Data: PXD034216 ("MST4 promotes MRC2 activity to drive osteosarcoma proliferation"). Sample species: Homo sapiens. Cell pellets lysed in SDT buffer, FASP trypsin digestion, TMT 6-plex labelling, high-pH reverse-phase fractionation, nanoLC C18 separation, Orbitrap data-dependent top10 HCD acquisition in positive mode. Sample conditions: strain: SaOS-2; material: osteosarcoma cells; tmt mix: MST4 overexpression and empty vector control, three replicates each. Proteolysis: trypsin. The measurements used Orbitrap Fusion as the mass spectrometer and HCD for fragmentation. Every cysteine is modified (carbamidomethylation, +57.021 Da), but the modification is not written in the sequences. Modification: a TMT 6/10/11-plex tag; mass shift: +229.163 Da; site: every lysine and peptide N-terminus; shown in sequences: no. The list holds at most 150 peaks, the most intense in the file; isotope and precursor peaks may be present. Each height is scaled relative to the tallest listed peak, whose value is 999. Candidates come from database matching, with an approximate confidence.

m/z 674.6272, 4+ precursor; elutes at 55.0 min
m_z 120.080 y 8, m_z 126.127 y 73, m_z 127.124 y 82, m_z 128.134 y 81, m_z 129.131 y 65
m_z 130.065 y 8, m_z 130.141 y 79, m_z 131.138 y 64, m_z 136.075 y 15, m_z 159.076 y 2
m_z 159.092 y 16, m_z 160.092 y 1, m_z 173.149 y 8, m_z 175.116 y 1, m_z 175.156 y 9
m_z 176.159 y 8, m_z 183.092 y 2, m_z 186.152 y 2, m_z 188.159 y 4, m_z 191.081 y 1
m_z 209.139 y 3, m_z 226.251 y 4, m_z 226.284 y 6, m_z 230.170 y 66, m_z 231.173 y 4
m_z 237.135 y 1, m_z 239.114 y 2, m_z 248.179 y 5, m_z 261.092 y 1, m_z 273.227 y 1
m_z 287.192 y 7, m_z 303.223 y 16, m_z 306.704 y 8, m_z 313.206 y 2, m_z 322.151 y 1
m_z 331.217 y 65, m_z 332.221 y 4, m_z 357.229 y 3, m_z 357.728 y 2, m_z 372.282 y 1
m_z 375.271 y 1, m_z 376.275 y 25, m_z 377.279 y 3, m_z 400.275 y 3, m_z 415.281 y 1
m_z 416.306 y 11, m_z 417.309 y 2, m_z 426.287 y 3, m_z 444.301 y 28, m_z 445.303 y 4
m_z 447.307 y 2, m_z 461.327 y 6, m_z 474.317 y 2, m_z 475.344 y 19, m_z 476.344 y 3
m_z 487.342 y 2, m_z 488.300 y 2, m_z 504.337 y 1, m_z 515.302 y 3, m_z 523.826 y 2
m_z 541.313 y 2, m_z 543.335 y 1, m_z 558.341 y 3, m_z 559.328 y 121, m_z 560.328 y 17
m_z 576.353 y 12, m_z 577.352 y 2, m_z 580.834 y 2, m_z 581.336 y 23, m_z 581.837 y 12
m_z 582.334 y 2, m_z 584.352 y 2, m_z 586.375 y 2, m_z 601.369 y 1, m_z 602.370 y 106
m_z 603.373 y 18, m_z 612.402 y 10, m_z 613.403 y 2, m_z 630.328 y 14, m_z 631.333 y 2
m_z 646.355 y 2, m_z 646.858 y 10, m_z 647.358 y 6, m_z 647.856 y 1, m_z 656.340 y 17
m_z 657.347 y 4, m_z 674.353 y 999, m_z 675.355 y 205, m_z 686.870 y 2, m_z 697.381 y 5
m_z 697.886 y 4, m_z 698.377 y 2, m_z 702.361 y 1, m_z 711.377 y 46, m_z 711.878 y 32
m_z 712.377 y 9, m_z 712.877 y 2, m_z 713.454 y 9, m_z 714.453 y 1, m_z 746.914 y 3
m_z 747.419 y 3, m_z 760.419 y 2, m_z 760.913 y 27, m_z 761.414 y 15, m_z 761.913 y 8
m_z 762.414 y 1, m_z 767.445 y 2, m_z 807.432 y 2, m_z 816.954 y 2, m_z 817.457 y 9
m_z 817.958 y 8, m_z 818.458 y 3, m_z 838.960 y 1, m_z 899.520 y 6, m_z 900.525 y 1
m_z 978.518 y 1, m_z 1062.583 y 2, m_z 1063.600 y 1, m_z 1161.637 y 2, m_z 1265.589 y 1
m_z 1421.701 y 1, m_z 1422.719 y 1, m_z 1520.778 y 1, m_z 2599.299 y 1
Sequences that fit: {"KGPSFADMEVLYWTHVK": 0.99}
Formula: C118[13C]12H198N25[15N]3O31S; Monoisotopic mass: 2694.4812 Da; Precursor mass error: -0.6 ppm; Intensity explained: 32%; Source protein: Condensin-2 complex subunit H2 (NCAPH2, Q6IBW4); Position in protein: 382-398; Organism: Homo sapiens; Precursor neutral mass: 2694.480 Da; Order taken from the database: K1-F5
Fragment annotation: 376.275 = y1, 475.344 = y2, 612.402 = y3, 306.704 = y3^2, 713.454 = y4, 357.229 = y4^2, 899.520 = y5, 1062.583 = y6, 488.300 = b5^2, 523.826 = b6^2, 581.336 = b7^2, 646.858 = b8^2, 711.377 = b9^2, 760.913 = b10^2, 817.457 = b11^2, 515.302 = b6-17^2, 702.361 = b9-18^2, 120.080 = immonium F, 136.075 = immonium Y, 159.092 = immonium W, 230.170 = whole tag, 126.127 = reporter, 127.124 = reporter, 128.134 = reporter, 129.131 = reporter, 130.141 = reporter, 131.138 = reporter, 231.173 = whole tag+i, 357.728 = y4^2+i, 377.279 = y1+i, 476.344 = y2+i, 581.837 = b7^2+i, 582.334 = b7^2+2i, 613.403 = y3+i, 647.358 = b8^2+i, 647.856 = b8^2+2i, 711.878 = b9^2+i, 712.377 = b9^2+2i, 712.877 = b9^2+3i, 714.453 = y4+i, 761.414 = b10^2+i, 761.913 = b10^2+2i, 762.414 = b10^2+3i, 817.958 = b11^2+i, 818.458 = b11^2+2i, 900.525 = y5+i